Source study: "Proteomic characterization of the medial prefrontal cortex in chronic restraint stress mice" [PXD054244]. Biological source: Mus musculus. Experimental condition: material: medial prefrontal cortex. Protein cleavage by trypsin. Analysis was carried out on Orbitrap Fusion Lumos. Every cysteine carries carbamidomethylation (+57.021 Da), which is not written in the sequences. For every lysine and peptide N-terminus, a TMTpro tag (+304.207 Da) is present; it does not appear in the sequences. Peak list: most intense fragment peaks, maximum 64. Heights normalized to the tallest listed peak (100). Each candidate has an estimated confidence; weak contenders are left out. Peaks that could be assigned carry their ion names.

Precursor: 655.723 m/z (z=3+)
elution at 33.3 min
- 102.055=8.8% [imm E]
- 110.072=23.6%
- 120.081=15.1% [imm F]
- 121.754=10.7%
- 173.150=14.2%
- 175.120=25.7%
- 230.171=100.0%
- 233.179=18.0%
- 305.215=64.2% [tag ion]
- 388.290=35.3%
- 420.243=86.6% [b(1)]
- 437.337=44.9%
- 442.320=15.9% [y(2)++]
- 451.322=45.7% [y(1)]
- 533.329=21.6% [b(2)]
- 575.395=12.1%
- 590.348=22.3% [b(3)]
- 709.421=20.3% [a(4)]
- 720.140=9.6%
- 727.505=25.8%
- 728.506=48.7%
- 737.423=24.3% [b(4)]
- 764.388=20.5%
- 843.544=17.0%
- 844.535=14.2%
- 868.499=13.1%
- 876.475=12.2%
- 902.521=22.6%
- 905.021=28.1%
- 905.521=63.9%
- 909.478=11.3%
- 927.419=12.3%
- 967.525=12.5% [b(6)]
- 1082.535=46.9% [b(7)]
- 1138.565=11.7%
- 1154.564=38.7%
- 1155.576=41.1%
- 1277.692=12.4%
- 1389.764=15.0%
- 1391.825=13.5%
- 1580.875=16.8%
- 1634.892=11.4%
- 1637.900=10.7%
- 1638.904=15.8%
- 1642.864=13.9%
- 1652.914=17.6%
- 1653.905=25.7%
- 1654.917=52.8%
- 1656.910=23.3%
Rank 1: DLGFTEDKK (99%)
PTMs: only the fixed ones
Chemical formula: C70[13C]21H148N14[15N]6O26
Share of listed intensity explained: 30%
Backbone bonds with an ion: 7 of 8
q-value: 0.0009
Protein: Protein bassoon (Bsn, O88737)
Location: 1288-1296